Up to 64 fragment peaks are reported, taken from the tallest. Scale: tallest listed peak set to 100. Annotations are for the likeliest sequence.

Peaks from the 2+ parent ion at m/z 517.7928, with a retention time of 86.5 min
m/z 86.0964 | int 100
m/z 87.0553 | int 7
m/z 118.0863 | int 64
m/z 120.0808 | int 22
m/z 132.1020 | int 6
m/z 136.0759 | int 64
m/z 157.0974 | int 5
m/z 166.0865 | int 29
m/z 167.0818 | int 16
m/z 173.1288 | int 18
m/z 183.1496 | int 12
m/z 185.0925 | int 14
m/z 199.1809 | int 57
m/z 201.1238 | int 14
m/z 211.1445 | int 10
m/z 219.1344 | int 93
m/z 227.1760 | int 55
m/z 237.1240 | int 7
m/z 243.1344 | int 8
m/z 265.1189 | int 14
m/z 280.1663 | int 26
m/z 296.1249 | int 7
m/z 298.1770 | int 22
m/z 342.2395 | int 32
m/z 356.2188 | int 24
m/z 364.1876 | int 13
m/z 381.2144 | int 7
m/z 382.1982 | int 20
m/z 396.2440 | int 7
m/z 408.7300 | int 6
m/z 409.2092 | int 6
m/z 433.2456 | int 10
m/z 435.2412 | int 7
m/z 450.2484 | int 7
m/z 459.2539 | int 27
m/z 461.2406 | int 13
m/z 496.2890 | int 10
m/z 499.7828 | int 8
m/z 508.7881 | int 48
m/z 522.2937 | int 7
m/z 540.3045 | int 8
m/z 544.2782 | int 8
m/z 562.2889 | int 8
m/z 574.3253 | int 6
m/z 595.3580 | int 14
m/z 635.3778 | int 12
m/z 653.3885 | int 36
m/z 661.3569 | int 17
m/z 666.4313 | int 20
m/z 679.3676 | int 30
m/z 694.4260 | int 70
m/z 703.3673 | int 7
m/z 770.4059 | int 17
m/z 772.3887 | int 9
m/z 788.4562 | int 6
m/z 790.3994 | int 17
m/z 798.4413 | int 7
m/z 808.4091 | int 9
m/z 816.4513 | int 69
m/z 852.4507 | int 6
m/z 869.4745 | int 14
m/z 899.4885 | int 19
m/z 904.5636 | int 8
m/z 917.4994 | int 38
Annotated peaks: 118.0863 = y1+; 219.1344 = y2+; 382.1982 = y3+; 679.3676 = y6+; 808.4091 = y7+; 227.1760 = b2+; 356.2188 = b3+; 540.3045 = b5+; 653.3885 = b6+; 816.4513 = b7+; 917.4994 = b8+; 201.1238 = y2-H2O+; 364.1876 = y3-H2O+; 661.3569 = y6-H2O+; 790.3994 = y7-H2O+; 522.2937 = b5-H2O+; 635.3778 = b6-H2O+; 798.4413 = b7-H2O+; 899.4885 = b8-H2O+; 199.1809 = a2+; 788.4562 = a7+; 508.7881 = parent-H2O++; 157.0974 = int. PS-CO; 167.0818 = int. PS-H2O; 185.0925 = int. PS; 237.1240 = int. YT-CO; 243.1344 = int. LE; 265.1189 = int. YT; 280.1663 = int. PSL-H2O; 298.1770 = int. PSL; 461.2406 = int. PSLY; 562.2889 = int. PSLYT; 86.0964 = Imm-L/I; 136.0759 = Imm-Y
Assignment: ILEPSLYTV
Match confidence: high
Modifications: none; Elemental formula: C49H79N9O15; Calculated mass: 1033.5696 Da; Bonds covered: 6 of 8; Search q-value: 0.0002; Residues the ladder does not order: P4-S5

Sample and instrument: Sampled organism(s): Homo sapiens. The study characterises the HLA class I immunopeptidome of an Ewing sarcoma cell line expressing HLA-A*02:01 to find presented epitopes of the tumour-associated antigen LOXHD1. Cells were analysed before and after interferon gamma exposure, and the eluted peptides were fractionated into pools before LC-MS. Recorded for this sample: run type: fraction series; strain: SK-N-MC expressing HLA-A*02:01; material: cells; health: Ewing sarcoma; treatment: interferon gamma; dose: 100 IU/mL; time: 24 h; extract: HLA class I peptides (bb7.2 immunoprecipitation); fraction: 4. Data were acquired on peptides that had not been treated with a protease. Mass spectrometer Orbitrap Fusion, fragmentation HCD.